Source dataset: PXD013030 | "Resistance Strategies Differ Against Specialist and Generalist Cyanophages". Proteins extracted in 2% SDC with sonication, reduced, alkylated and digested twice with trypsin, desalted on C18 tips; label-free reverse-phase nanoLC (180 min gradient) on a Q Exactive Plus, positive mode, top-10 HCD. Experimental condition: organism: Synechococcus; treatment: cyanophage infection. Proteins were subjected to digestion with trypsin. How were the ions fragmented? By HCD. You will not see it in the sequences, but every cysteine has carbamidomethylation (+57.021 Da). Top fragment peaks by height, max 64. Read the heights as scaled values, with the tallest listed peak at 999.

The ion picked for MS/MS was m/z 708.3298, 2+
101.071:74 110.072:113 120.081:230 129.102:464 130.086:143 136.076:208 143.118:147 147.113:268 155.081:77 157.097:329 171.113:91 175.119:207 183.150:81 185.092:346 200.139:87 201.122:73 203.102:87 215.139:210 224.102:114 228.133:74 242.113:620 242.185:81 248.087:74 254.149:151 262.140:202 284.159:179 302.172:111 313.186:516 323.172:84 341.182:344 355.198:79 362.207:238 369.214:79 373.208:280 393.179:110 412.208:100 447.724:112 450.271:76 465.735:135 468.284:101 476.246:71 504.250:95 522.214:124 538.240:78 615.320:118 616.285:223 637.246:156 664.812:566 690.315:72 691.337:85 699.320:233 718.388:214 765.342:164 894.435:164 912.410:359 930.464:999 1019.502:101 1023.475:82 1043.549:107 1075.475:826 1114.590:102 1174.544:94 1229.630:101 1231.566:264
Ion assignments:
  120.081 imm F
  129.102 y1-H2O
  130.086 y1-NH3
  136.076 imm Y
  147.113 y1
  155.081 int. PG
  157.097 a2
  185.092 b2
  224.102 b3-H2O
  242.113 b3
  254.149 int. PGV
  262.140 y2
  313.186 a4
  323.172 b4-H2O
  341.182 b4
  393.179 y3
  447.724 b8++
  504.250 b5
  538.240 y8++
  616.285 y10++
  637.246 y5
  664.812 y11++
  699.320 precursor-H2O++
  765.342 y6
  894.435 b8
  912.410 y7
  1023.475 b9
  1075.475 y8
  1174.544 y9
  1231.566 y10
Possible sequences:
  SPGVYFKDEMDK - firm
Formula: C63H94N14O21S | Calculated monoisotopic mass: 1414.6439 Da | Precursor error: +0.8 ppm | Share of listed intensity explained: 61% | Cleavages seen: 11 of 11 | Neutral mass: 1414.645 Da | Order not fixed by the main ion series: none